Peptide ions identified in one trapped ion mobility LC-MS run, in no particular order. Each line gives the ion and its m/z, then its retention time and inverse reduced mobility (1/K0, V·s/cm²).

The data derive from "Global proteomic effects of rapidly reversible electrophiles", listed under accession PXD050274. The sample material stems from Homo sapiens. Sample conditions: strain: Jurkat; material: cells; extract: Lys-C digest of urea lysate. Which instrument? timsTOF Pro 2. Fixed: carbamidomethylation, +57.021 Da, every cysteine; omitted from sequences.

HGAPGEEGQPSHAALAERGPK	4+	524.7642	16.3	0.828
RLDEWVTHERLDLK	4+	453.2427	29.8	0.712
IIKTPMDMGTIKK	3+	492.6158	25.5	0.786
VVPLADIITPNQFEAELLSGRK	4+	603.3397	47.6	0.878
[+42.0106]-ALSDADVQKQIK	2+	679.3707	27.5	0.999
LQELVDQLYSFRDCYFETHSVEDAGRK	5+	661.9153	39.6	0.850
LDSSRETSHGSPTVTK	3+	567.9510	14.4	0.786
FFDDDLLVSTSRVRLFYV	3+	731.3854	48.9	0.970
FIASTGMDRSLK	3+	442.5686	24.6	0.777
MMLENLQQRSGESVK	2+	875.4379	26.5	1.105
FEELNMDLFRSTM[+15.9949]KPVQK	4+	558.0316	34.2	0.824
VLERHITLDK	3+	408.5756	19.8	0.714
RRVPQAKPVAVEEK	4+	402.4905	15.0	0.717
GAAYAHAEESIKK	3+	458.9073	16.8	0.712
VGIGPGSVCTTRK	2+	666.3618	21.1	0.984
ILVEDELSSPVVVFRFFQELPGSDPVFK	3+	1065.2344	56.3	1.037
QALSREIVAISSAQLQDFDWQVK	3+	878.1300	44.3	1.065
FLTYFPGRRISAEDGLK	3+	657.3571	31.6	0.907
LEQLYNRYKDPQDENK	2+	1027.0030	21.9	1.114
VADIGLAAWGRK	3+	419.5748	30.9	0.752
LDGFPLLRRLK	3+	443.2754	34.0	0.704
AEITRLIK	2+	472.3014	24.1	0.828
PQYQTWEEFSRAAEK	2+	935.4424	31.3	1.100
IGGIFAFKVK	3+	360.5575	34.5	0.716
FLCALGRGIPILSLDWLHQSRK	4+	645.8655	44.7	0.944
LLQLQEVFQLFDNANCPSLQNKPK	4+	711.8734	50.3	0.905